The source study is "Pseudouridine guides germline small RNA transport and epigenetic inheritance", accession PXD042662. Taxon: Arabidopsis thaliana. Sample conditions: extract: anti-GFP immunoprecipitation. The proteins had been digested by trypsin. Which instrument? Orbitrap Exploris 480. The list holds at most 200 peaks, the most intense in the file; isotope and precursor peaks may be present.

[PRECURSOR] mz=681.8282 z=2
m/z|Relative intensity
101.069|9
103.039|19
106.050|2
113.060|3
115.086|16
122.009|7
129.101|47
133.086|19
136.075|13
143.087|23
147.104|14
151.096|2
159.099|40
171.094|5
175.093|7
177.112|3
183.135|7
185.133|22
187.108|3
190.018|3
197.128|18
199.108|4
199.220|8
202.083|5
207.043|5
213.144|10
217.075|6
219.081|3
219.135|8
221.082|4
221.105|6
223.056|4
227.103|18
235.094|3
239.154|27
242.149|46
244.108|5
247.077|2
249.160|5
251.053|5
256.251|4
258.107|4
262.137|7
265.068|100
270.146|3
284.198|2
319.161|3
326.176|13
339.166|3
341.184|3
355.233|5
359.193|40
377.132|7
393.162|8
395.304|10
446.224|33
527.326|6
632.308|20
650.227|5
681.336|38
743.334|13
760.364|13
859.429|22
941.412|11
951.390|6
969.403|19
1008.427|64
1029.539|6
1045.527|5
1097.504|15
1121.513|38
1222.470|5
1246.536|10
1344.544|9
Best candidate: AAVLC[+45.9877]VQWSPDK [confident, 99%]
Modified residues: methylthio (MMTS) blocking on C5
Elemental formula: C60H95N15O17S2
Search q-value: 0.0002
Neutral mass: 1361.642 Da
Fragment ions:
  262.137 y2
  359.193 y3
  446.224 y4
  632.308 y5
  760.364 y6
  859.429 y7
  1008.427 y8
  1121.513 y9
  242.149 b3
  355.233 b4
  129.101 y1-H2O
  341.184 y3-H2O
  743.334 y6-NH3
  115.086 a2
  284.198 internal-AVL
  377.132 internal-C[+45.9877]VQ